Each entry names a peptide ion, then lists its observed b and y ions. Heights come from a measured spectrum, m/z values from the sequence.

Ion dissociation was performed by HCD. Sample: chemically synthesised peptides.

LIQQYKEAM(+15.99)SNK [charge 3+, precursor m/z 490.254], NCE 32
147.113	370	y1+
227.175	629	b2+
261.156	259	y2+
348.188	407	y3+
355.234	37	b3+
412.203	259	y7++
493.734	296	y8++
495.223	222	y4+
557.763	259	y9++
566.260	481	y5+
621.793	999	y10++
678.335	999	y11++
695.303	703	y6+
823.398	407	y7+
986.461	518	y8+
1114.520	148	y9+

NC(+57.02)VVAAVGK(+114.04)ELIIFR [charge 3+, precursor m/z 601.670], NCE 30
175.119	170	y1+
274.681	10	y4++
275.081	999	b2+
322.187	400	y2+
331.223	20	y5++
374.149	509	b3+
435.271	729	y3+
473.218	110	b4+
507.263	20	b9++
516.814	180	y7++
544.255	80	b5+
545.324	380	y8++
548.355	689	y4+
594.859	370	y9++
615.292	120	b6+
630.377	330	y10++
661.440	569	y5+
665.896	539	y11++
714.360	60	b7+
715.430	629	y12++
764.964	260	y13++
771.382	30	b8+
790.482	709	y6+
844.979	40	y14++
1032.620	130	y7+
1089.641	669	y8+
1142.562	20	b10+
1188.710	150	y9+
1259.747	80	y10+
1330.784	70	y11+

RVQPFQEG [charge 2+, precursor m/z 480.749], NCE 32
205.082	30	y2+
241.148	40	b4++
256.177	50	b2+
314.682	20	b5++
333.140	30	y3+
384.235	999	b3+
443.233	10	b7++
481.288	50	b4+
577.262	40	y5+
628.357	420	b5+
756.415	320	b6+

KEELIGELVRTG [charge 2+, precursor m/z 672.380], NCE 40
177.087	30	y2+
258.145	170	b2+
333.188	130	y3+
387.187	120	b3+
432.257	100	y4+
500.271	100	b4+
545.341	270	y5+
613.356	30	b5+
674.383	110	y6+
731.405	999	y7+
799.420	10	b7+
844.489	609	y8+
912.504	10	b8+
957.573	330	y9+
1011.572	10	b9+
1086.615	400	y10+
1215.658	290	y11+

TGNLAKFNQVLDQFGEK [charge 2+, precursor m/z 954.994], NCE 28
147.113	110	y1+
159.076	30	b2+
276.155	50	y2+
333.177	410	y3+
480.245	330	y4+
585.336	669	b6+
608.304	390	y5+
715.375	30	b13++
723.331	529	y6+
726.878	40	y12++
732.404	450	b7+
762.396	30	y13++
836.415	649	y7+
846.447	200	b8+
875.960	160	y15++
881.942	30	b16++
904.471	70	y16++
935.483	440	y8+
974.505	170	b9+
1063.542	220	y9+
1073.574	220	b10+
1177.585	739	y10+
1186.658	150	b11+
1301.685	130	b12+
1324.653	999	y11+
1429.743	50	b13+
1576.812	60	b14+

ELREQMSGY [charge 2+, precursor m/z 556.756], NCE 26
182.081	999	y1+
239.103	969	y2+
243.134	30	b2+
326.135	410	y3+
328.672	30	b5++
394.192	30	b6++
399.235	70	b3+
437.708	60	b7++
457.175	60	y4+
466.219	70	b8++
528.278	50	b4+
585.234	10	y5+
656.336	310	b5+
787.377	719	b6+
870.377	140	y7+
874.409	839	b7+
931.430	659	b8+
983.461	10	y8+

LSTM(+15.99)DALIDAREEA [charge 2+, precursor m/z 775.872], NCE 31
201.123	80	b2+
302.171	40	b3+
449.206	50	b4+
504.241	120	y4+
564.233	80	b5+
575.278	719	y5+
625.290	40	y11++
635.271	140	b6+
675.814	100	y12++
690.305	999	y6+
731.348	40	b13++
748.355	100	b7+
803.389	959	y7+
861.439	20	b8+
916.473	749	y8+
987.511	420	y9+
1102.537	519	y10+
1249.573	130	y11+
1350.621	40	y12+
1437.653	50	y13+

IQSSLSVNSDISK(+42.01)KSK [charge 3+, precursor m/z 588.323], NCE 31
147.113	200	y1+
234.145	110	y2+
242.150	340	b2+
329.182	50	b3+
362.240	50	y3+
524.785	170	y9++
532.345	40	y4+
574.320	200	y10++
617.836	390	y11++
619.377	240	y5+
674.378	180	y12++
717.894	240	y13++
732.461	170	y6+
761.410	999	y14++
825.439	140	y15++
847.488	140	y7+
934.520	260	y8+
1048.563	579	y9+
1147.632	160	y10+
1234.664	210	y11+

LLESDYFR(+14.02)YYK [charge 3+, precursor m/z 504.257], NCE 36
147.113	569	y1+
227.175	400	b2+
310.176	300	y2+
395.716	50	y5++
473.239	240	y3+
477.248	539	y6++
534.761	250	y7++
578.277	549	y8++
642.798	539	y9++
699.340	130	y10++
790.425	979	y5+
953.488	889	y6+
1068.515	729	y7+
1155.547	999	y8+
1284.589	180	y9+

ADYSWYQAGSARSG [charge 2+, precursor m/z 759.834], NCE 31
187.071	80	b2+
319.172	80	y3+
350.135	140	b3+
390.210	80	y4+
437.167	140	b4+
477.242	90	y5+
534.263	470	y6+
605.300	539	y7+
623.246	40	b5+
733.359	659	y8+
786.309	20	b6+
896.422	999	y9+
1082.501	350	y10+
1169.533	290	y11+
1332.597	50	y12+

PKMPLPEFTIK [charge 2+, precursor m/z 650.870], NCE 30
147.113	60	y1+
226.155	529	b2+
260.197	20	y2+
357.195	629	b3+
361.245	20	y3+
472.776	30	y8++
508.313	50	y4+
538.296	60	y9++
567.332	30	b5+
602.344	70	y10++
734.408	310	y6+
847.492	40	y7+
944.545	999	y8+
1041.544	20	b9+
1075.586	509	y9+
1203.681	20	y10+

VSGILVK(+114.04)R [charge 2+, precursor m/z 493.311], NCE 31
175.119	380	y1+
187.108	110	b2+
244.129	80	b3+
315.208	110	y4++
357.213	50	b4+
371.750	20	y5++
417.257	400	y2+
443.777	20	y7++
470.297	30	b5+
516.325	310	y3+
629.409	999	y4+
742.493	70	y5+
799.515	390	y6+
886.547	340	y7+